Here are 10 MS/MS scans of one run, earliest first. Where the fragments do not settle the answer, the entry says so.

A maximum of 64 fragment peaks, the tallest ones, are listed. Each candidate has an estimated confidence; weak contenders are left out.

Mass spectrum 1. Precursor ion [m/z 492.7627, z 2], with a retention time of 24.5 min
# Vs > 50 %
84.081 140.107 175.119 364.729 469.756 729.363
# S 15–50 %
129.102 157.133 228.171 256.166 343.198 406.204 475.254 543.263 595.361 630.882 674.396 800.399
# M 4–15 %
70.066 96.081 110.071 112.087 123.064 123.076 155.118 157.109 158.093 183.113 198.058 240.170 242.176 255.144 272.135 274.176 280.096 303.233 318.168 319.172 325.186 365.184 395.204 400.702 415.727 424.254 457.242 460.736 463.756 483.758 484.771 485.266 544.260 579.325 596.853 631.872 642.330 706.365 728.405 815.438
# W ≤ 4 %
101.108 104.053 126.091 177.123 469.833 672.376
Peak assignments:
| m/z | ion |
|---|---|
| 175.12 | y1 |
| 319.17 | y3 |
| 406.20 | y4 |
| 543.26 | y5 |
| 272.14 | y5(2+) |
| 642.33 | y6 |
| 729.36 | y7 |
| 365.18 | y7(2+) |
| 800.40 | y8 |
| 400.70 | y8(2+) |
| 256.17 | b2 |
| 343.20 | b3 |
| 579.33 | b5 |
| 157.11 | y1-H2O |
| 158.09 | y1-NH3 |
| 325.19 | b3-H2O |
| 424.25 | b4-H2O |
| 157.13 | a1 |
| 228.17 | a2 |
| 483.76 | precursor-H2O(2+) |
| 395.20 | internal-ASVH |
| 110.07 | H immonium |
| 112.09 | R-NH3 immonium |
Peptide matches:
* K[Propionyl]ASVHSSGR [probable, 90%]

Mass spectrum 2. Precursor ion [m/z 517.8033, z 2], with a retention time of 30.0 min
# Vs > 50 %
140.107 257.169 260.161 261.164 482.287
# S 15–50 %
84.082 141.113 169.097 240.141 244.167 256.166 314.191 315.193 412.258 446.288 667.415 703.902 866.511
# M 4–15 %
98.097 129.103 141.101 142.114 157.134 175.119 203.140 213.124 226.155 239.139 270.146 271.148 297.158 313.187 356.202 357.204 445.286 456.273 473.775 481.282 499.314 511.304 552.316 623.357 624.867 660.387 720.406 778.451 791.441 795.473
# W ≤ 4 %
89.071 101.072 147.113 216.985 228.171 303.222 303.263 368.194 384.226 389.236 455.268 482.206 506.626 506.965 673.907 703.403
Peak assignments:
| m/z | ion |
|---|---|
| 147.11 | y1 |
| 244.17 | y2 |
| 412.26 | y4 |
| 667.42 | y6 |
| 795.47 | y7 |
| 866.51 | y8 |
| 482.29 | y9(2+) |
| 169.10 | b2 |
| 368.19 | b4 |
| 552.32 | b5 |
| 623.36 | b6 |
| 720.41 | b7 |
| 791.44 | b8 |
| 129.10 | y1-H2O |
| 226.16 | y2-H2O |
| 778.45 | y7-NH3 |
| 473.78 | y9-NH3(2+) |
| 141.10 | a2 |
| 297.16 | internal-PAQ |
| 384.23 | internal-AQK[Propionyl] |
| 481.28 | internal-PAQK[Propionyl] |
| 84.08 | K-NH3 immonium |
| 101.07 | Q immonium |
Peptide matches:
* APAQK[Propionyl]APAPK [probable, 90%]

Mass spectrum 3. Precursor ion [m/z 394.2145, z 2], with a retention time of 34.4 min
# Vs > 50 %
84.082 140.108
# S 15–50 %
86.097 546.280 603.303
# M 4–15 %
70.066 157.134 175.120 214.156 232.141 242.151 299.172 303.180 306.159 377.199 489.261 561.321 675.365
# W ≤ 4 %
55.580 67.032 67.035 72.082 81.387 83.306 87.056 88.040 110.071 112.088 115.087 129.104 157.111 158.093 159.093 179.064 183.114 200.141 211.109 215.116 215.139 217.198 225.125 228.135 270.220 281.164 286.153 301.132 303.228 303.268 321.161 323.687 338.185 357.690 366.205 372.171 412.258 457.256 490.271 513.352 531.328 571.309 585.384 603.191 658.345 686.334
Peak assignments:
| m/z | ion |
|---|---|
| 175.12 | y1 |
| 232.14 | y2 |
| 303.18 | y3 |
| 489.26 | y4 |
| 546.28 | y5 |
| 603.30 | y6 |
| 242.15 | b2 |
| 299.17 | b3 |
| 157.11 | y1-H2O |
| 158.09 | y1-NH3 |
| 215.12 | y2-NH3 |
| 286.15 | y3-NH3 |
| 225.13 | b2-NH3 |
| 281.16 | b3-H2O |
| 157.13 | a1 |
| 214.16 | a2 |
| 301.13 | internal-GGW |
| 372.17 | internal-GGWA |
| 112.09 | R-NH3 immonium |
| 159.09 | W immonium |
Peptide matches:
* K[Propionyl]GGWAGR [probable, 85%]
* [Propionyl]-KGGWAGR [unlikely, 5%]

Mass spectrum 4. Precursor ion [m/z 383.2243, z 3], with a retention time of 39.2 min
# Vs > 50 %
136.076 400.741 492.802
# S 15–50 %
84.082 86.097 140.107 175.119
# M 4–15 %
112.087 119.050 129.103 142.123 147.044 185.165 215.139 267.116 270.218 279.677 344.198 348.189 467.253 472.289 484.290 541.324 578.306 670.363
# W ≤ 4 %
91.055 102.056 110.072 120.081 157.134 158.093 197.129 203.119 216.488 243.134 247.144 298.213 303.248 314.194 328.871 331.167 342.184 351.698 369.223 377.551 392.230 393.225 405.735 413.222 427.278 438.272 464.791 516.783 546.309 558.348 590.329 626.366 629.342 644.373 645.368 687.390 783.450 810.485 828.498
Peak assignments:
| m/z | ion |
|---|---|
| 175.12 | y1 |
| 558.35 | y4 |
| 279.68 | y4(2+) |
| 687.39 | y5 |
| 344.20 | y5(2+) |
| 400.74 | y6(2+) |
| 492.80 | y7(2+) |
| 328.87 | y7(3+) |
| 348.19 | b2 |
| 158.09 | y1-NH3 |
| 314.19 | y2-NH3 |
| 427.28 | y3-NH3 |
| 541.32 | y4-NH3 |
| 670.36 | y5-NH3 |
| 783.45 | y6-NH3 |
| 392.23 | y6-NH3(2+) |
| 484.29 | y7-NH3(2+) |
| 331.17 | b2-NH3 |
| 377.55 | precursor-NH3(3+) |
| 215.14 | internal-IE-CO |
| 243.13 | internal-IE |
| 270.22 | internal-K[Propionyl]I-CO |
| 298.21 | internal-K[Propionyl]I |
| 86.10 | L/I immonium |
| 102.06 | E immonium |
| 112.09 | R-NH3 immonium |
| 136.08 | Y immonium |
Peptide matches:
* YK[Propionyl]IENIRR [probable, 90%]

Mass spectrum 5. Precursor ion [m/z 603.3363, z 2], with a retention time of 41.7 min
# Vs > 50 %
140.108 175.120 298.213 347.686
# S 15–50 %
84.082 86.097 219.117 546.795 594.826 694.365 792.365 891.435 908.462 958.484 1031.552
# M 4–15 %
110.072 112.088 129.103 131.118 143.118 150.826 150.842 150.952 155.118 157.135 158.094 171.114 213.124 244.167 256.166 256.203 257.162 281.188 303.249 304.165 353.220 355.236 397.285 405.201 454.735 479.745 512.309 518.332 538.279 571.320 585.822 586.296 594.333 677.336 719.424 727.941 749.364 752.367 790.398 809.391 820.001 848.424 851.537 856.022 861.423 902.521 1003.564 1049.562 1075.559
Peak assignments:
| m/z | ion |
|---|---|
| 175.12 | y1 |
| 304.17 | y2 |
| 694.37 | y5 |
| 347.69 | y5(2+) |
| 809.39 | y6 |
| 405.20 | y6(2+) |
| 908.46 | y7 |
| 454.74 | y7(2+) |
| 546.80 | y8(2+) |
| 298.21 | b2 |
| 397.29 | b3 |
| 512.31 | b4 |
| 902.52 | b7 |
| 1031.55 | b8 |
| 158.09 | y1-NH3 |
| 677.34 | y5-NH3 |
| 792.37 | y6-NH3 |
| 891.44 | y7-NH3 |
| 1075.56 | y8-NH3 |
| 538.28 | y8-NH3(2+) |
| 281.19 | b2-NH3 |
| 1003.56 | a8 |
| 594.33 | precursor-H2O(2+) |
| 594.83 | precursor-NH3(2+) |
| 86.10 | L/I immonium |
| 112.09 | R-NH3 immonium |
Peptide matches:
* LK[Propionyl]VDSFRER [probable, 90%]

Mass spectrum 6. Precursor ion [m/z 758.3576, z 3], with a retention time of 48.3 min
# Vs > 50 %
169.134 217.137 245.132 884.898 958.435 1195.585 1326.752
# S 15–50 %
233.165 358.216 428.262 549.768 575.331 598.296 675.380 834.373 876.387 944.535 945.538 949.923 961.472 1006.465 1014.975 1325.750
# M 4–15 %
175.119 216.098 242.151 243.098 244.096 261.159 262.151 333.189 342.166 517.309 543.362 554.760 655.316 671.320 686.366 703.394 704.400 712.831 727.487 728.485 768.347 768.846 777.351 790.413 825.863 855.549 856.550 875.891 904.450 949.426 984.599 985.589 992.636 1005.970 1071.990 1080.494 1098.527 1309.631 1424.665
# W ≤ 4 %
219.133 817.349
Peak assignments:
| m/z | ion |
|---|---|
| 175.12 | y1 |
| 262.15 | y2 |
| 333.19 | y3 |
| 517.31 | y4 |
| 675.38 | y6 |
| 790.41 | y7 |
| 904.45 | y8 |
| 961.47 | y9 |
| 1098.53 | y10 |
| 549.77 | y10(2+) |
| 1195.59 | y11 |
| 598.30 | y11(2+) |
| 1309.63 | y12 |
| 655.32 | y12(2+) |
| 1424.67 | y13 |
| 712.83 | y13(2+) |
| 777.35 | y14(2+) |
| 834.37 | y15(2+) |
| 884.90 | y16(2+) |
| 958.44 | y17(2+) |
| 1014.98 | y18(2+) |
| 1080.49 | y19(2+) |
| 245.13 | b2 |
| 358.22 | b3 |
| 1006.47 | b18(2+) |
| 768.35 | y14-H2O(2+) |
| 768.85 | y14-NH3(2+) |
| 825.86 | y15-NH3(2+) |
| 875.89 | y16-H2O(2+) |
| 876.39 | y16-NH3(2+) |
| 949.43 | y17-H2O(2+) |
| 949.92 | y17-NH3(2+) |
| 1005.97 | y18-H2O(2+) |
| 1071.99 | y19-NH3(2+) |
| 217.14 | a2 |
| 216.10 | internal-TN |
| 233.17 | internal-LF-CO |
| 261.16 | internal-LF |
Peptide matches:
* IMLFTNEDNPHGNDSAK[Propionyl]ASR [probable, 85%]

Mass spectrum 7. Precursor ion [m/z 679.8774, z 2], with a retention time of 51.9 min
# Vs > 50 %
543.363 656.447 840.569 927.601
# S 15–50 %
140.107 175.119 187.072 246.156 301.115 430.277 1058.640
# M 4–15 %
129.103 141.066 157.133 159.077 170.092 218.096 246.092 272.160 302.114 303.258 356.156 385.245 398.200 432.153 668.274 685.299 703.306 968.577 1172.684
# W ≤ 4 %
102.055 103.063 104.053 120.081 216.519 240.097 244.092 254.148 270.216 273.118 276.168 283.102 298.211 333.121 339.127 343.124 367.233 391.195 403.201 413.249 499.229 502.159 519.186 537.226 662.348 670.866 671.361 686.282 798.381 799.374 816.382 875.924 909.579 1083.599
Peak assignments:
| m/z | ion |
|---|---|
| 175.12 | y1 |
| 246.16 | y2 |
| 430.28 | y3 |
| 543.36 | y4 |
| 656.45 | y5 |
| 840.57 | y6 |
| 927.60 | y7 |
| 1058.64 | y8 |
| 1172.68 | y9 |
| 187.07 | b2 |
| 301.12 | b3 |
| 432.15 | b4 |
| 519.19 | b5 |
| 703.31 | b6 |
| 413.25 | y3-NH3 |
| 283.10 | b3-H2O |
| 502.16 | b5-NH3 |
| 685.30 | b6-H2O |
| 686.28 | b6-NH3 |
| 798.38 | b7-H2O |
| 799.37 | b7-NH3 |
| 159.08 | a2 |
| 273.12 | a3 |
| 670.87 | precursor-H2O(2+) |
| 671.36 | precursor-NH3(2+) |
| 218.10 | internal-NM-CO |
| 244.09 | internal-EN |
| 246.09 | internal-NM |
| 254.15 | internal-SK[Propionyl]-H2O |
| 270.22 | internal-K[Propionyl]I-CO |
| 272.16 | internal-SK[Propionyl] |
| 298.21 | internal-K[Propionyl]I |
| 333.12 | internal-NMS |
| 367.23 | internal-SK[Propionyl]I-H2O |
| 385.25 | internal-SK[Propionyl]I |
| 403.20 | internal-MSK[Propionyl] |
| 102.06 | E immonium |
| 104.05 | M immonium |
Peptide matches:
* GENMSK[Propionyl]ILK[Propionyl]AR [probable, 90%]

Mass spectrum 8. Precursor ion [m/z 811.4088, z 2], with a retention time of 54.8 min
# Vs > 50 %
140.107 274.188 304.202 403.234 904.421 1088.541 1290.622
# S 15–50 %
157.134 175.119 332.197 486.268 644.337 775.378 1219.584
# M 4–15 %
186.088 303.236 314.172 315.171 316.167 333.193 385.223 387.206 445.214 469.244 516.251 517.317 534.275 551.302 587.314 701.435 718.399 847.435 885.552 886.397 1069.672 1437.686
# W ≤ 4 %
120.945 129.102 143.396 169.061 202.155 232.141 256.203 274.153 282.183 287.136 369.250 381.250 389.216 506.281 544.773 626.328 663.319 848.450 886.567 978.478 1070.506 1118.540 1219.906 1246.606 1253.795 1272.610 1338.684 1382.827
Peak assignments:
| m/z | ion |
|---|---|
| 175.12 | y1 |
| 274.19 | y2 |
| 389.22 | y3 |
| 486.27 | y4 |
| 587.31 | y5 |
| 644.34 | y6 |
| 775.38 | y7 |
| 904.42 | y8 |
| 1088.54 | y9 |
| 544.77 | y9(2+) |
| 1219.58 | y10 |
| 1290.62 | y11 |
| 1437.69 | y12 |
| 332.20 | b2 |
| 403.23 | b3 |
| 534.28 | b4 |
| 718.40 | b5 |
| 847.44 | b6 |
| 978.48 | b7 |
| 469.24 | y4-NH3 |
| 626.33 | y6-H2O |
| 1272.61 | y11-H2O |
| 315.17 | b2-NH3 |
| 385.22 | b3-H2O |
| 1118.54 | b9-H2O |
| 157.13 | a1 |
| 304.20 | a2 |
| 506.28 | a4 |
| 314.17 | internal-K[Propionyl]E |
| 316.17 | internal-MK[Propionyl] |
| 387.21 | internal-AMK[Propionyl] |
| 445.21 | internal-MK[Propionyl]E |
| 516.25 | internal-AMK[Propionyl]E |
Peptide matches:
* K[Propionyl]FAMK[Propionyl]EMGTPDVR [probable, 90%]

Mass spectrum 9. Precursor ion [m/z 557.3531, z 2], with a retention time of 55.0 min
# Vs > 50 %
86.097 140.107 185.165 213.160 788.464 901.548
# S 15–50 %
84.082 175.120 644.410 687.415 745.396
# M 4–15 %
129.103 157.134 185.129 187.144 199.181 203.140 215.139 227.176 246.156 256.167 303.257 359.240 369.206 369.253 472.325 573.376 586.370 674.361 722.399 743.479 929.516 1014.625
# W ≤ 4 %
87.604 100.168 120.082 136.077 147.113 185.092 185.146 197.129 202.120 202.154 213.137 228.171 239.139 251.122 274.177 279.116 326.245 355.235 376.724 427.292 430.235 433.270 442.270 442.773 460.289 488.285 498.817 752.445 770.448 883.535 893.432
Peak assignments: no assignments
Peptide matches: no reliable match

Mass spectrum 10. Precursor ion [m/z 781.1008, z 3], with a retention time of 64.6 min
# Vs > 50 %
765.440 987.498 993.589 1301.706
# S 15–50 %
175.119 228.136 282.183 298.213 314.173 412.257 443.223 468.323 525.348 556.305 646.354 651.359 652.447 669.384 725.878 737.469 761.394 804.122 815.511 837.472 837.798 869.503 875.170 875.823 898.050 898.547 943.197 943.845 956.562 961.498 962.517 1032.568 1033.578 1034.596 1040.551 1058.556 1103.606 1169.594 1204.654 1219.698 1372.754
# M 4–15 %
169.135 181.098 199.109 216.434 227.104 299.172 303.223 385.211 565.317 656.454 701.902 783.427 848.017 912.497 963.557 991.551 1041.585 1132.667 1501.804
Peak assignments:
| m/z | ion |
|---|---|
| 175.12 | y1 |
| 443.22 | y3 |
| 556.31 | y4 |
| 669.38 | y5 |
| 869.50 | y7 |
| 1032.57 | y8 |
| 1103.61 | y9 |
| 1204.65 | y10 |
| 1301.71 | y11 |
| 651.36 | y11(2+) |
| 1372.75 | y12 |
| 1501.80 | y13 |
| 298.21 | b2 |
| 412.26 | b3 |
| 525.35 | b4 |
| 765.44 | y6-NH3 |
| 646.35 | b11-H2O(2+) |
| 385.21 | internal-K[Propionyl]EA |
Peptide matches:
* IK[Propionyl]NLMK[Propionyl]EAPTAYSLLIMHR [probable, 90%]

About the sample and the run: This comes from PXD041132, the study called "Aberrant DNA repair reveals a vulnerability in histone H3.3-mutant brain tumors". The analysed material came from Homo sapiens. Cleaved with trypsin. Recorded with HCD fragmentation (instrument: Q Exactive HF).